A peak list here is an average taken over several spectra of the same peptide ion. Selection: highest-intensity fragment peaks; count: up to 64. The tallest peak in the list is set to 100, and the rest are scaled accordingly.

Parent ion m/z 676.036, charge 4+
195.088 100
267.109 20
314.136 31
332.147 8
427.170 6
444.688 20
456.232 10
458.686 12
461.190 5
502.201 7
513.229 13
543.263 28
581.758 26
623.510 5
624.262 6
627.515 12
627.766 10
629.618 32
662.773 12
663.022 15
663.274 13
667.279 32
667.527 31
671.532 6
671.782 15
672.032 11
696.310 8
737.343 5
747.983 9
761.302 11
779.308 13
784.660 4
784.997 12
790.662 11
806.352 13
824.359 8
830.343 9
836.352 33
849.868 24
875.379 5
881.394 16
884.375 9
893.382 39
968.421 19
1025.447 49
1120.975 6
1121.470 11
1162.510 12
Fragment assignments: {"456.232": "y4", "543.263": "y5 +S", "737.343": "y7 +GH", "881.394": "y9 +GS", "968.421": "y10 +S", "1025.447": "y11 +G", "513.229": "y11 2+", "1162.510": "y12 +H", "581.758": "y12 2+", "696.310": "y14 2+ +TQ", "806.352": "y16 2+ +GY", "849.868": "y17 2+ +S", "893.382": "y18 2+ +S", "1120.975": "y23 2+", "790.662": "y24 3+ +E", "836.352": "y25 3+ +H", "627.515": "y25 4+", "195.088": "b2 +GH", "332.147": "b3 +H", "461.190": "b4 +E", "779.308": "b8", "458.686": "b9 2+ +H", "502.201": "b10 2+ +S", "884.375": "y18-H2O 2+", "314.136": "b3-H2O", "761.302": "b8-H2O", "671.532": "prec-H2O 4+", "671.782": "prec-NH3 4+", "267.109": "internal HE", "627.766": "y25 4+ iso1", "672.032": "prec-NH3 4+ iso1", "1121.470": "y23 2+ iso1"}
Likeliest peptide: GHHESSSGHSSGYTQHGSGSGHSSGHR [high]
Molecular formula: C106H153N43O42
Intensity explained: 73%
Cleavages seen: 15 of 26

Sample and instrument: The sample was taken from Homo sapiens. The technique used to fragment the peptides was HCD.